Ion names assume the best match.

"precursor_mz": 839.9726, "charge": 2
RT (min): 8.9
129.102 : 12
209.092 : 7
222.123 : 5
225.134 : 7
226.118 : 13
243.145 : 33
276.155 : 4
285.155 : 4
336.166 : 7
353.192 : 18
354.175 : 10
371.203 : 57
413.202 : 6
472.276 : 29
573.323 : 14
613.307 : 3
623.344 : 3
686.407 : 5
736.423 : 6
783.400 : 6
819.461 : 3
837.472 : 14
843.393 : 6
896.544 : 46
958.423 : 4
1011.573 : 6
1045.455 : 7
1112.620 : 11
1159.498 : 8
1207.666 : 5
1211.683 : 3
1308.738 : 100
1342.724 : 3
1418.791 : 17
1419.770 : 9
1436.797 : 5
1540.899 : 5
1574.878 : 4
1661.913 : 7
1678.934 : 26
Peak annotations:
* 276.155 = y2
* 472.276 = y4
* 573.323 = y5
* 686.407 = y6
* 896.544 = y8
* 1011.573 = y9
* 1112.620 = y10
* 1211.683 = y11
* 1308.738 = y12
* 1436.797 = y13
* 243.145 = b2
* 371.203 = b3
* 783.400 = b7
* 1207.666 = b11
* 129.102 = y1-H2O
* 1418.791 = y13-H2O
* 1419.770 = y13-NH3
* 225.134 = b2-H2O
* 226.118 = b2-NH3
* 353.192 = b3-H2O
* 354.175 = b3-NH3
* 1678.934 = prec
* 413.202 = int. PVTD
Rank 1: NKQPVTDPLLTPVEK
Match confidence: 99%
Formula: C75H127N19O24
Calculated monoisotopic mass: 1677.9301 Da
Mass error: +0.3 ppm
Share of listed intensity explained: 82%
Backbone bonds with an ion: 10 of 14
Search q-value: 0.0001
Order taken from the database: N1-K2, P8-L9, P12-V13, E14-K15

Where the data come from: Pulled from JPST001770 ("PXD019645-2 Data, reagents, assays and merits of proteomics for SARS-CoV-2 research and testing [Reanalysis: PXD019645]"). Digest: trypsin. The peptides were measured on Orbitrap Fusion Lumos.